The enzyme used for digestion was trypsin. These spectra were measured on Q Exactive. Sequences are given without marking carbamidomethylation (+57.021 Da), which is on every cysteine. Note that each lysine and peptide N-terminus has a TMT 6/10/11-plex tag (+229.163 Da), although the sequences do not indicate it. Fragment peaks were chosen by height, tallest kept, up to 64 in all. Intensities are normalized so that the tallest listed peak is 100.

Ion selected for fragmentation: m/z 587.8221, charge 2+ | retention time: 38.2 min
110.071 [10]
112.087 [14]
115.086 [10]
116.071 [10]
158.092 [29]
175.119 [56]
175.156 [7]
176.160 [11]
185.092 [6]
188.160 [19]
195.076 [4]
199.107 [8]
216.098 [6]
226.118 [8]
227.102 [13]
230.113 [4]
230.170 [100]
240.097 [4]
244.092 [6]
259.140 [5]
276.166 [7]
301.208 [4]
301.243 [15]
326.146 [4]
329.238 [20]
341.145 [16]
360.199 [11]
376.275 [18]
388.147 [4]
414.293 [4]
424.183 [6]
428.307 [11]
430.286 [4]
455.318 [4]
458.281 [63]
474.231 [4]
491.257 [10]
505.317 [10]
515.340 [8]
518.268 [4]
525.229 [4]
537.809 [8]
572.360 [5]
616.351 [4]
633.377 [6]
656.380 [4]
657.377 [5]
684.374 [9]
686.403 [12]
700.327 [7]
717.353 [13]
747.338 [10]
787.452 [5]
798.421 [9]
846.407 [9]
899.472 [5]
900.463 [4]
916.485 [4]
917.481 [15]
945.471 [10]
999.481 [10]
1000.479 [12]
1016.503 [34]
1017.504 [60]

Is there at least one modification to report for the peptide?
None.

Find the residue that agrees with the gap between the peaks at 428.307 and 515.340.
The distance between the peaks is 87.033, which fits the residue mass of serine (S), 87.032.

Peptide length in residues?
Number of residues: 9.

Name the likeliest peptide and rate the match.
VVSGNEQGR - 99%

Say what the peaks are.
112.087 R-NH3 immonium
158.092 y1-NH3
175.119 y1
230.170 whole tag
301.243 a1
329.238 b1
360.199 y3
388.147 int(SGNE)
428.307 b2
515.340 b3
572.360 b4
686.403 b5
747.338 y7
798.421 b6-NH3
846.407 y8